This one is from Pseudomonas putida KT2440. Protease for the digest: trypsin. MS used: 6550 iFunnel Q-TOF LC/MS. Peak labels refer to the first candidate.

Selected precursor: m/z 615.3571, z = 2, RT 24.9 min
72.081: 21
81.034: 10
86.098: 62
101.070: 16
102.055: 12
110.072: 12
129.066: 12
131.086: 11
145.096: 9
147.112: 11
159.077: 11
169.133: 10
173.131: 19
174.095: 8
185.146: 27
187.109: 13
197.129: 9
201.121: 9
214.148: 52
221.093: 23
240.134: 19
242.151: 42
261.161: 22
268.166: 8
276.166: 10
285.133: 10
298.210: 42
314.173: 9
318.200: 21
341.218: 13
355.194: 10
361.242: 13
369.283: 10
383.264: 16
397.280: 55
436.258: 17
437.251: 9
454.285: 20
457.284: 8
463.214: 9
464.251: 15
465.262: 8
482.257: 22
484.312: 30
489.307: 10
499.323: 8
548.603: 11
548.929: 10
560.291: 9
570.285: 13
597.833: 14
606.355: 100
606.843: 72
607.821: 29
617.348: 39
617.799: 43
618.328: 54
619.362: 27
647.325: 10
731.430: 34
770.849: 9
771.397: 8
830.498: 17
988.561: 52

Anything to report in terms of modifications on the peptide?
No, nothing to report.

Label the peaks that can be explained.
m/z 147.112: y1 +K
m/z 361.242: y3 +LT
m/z 489.307: y4 +Q
m/z 731.430: y6 +LE
m/z 830.498: y7 +V
m/z 988.561: y9 +GT
m/z 242.151: b2 +QI
m/z 482.257: b5-NH3
m/z 101.070: a1
m/z 606.355: parent-H2O^2
m/z 606.843: parent-NH3^2
m/z 72.081: imm(V)
m/z 86.098: imm(L/I)
m/z 102.055: imm(E)

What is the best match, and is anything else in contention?
QIGTVLEQLTK [confident]

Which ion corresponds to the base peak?
m/z: 606.355 | Ion: parent-H2O^2 | Description: the whole peptide after loss of water

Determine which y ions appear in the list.
y1, y3, y4, y6, y7 and y9.

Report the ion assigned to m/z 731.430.
m/z 731.430 = y6; the last 6 residues (LEQLTK), charge 1+.

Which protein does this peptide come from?
Chorismatase FkbO/Hyg5-like N-terminal domain-containing protein (PP_3784, Q88GE0), residues 65 to 75.